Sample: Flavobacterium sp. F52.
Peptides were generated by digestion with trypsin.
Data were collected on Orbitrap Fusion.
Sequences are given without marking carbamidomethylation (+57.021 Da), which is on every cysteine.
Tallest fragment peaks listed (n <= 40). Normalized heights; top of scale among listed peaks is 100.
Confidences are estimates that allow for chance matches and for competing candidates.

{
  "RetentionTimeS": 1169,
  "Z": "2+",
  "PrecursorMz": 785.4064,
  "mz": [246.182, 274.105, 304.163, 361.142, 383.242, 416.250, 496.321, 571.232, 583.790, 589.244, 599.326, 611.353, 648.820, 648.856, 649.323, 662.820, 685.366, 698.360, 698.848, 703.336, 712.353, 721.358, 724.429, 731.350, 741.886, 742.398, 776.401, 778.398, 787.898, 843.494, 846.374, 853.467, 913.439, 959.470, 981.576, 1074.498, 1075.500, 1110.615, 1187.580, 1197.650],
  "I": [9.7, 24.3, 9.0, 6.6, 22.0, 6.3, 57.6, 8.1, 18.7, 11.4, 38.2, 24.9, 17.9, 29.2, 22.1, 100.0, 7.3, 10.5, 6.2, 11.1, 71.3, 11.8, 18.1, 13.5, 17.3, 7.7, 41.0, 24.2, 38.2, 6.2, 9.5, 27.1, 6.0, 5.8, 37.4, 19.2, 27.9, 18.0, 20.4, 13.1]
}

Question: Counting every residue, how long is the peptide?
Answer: A total of 14 residues.

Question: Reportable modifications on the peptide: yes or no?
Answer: No modification to report.

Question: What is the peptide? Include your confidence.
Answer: SGEVSEKEIDLHVK
Confidence: 99%

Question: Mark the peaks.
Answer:
* 246.182 = y2
* 274.105 = b3
* 383.242 = y3
* 496.321 = y4
* 571.232 = b6-H2O
* 589.244 = b6
* 599.326 = y10²⁺
* 611.353 = y5
* 648.856 = y11²⁺
* 662.820 = b12²⁺
* 712.353 = b13²⁺
* 724.429 = y6
* 741.886 = y13²⁺
* 776.401 = p-H2O²⁺
* 846.374 = b8
* 853.467 = y7
* 959.470 = b9
* 981.576 = y8
* 1074.498 = b10
* 1110.615 = y9
* 1187.580 = b11
* 1197.650 = y10

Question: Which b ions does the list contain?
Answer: b3, b6, b8, b9, b10, b11, b12 and b13.

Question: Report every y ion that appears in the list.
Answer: y2, y3, y4, y5, y6, y7, y8, y9, y10, y11 and y13.

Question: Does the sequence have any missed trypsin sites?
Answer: 1, namely after K7.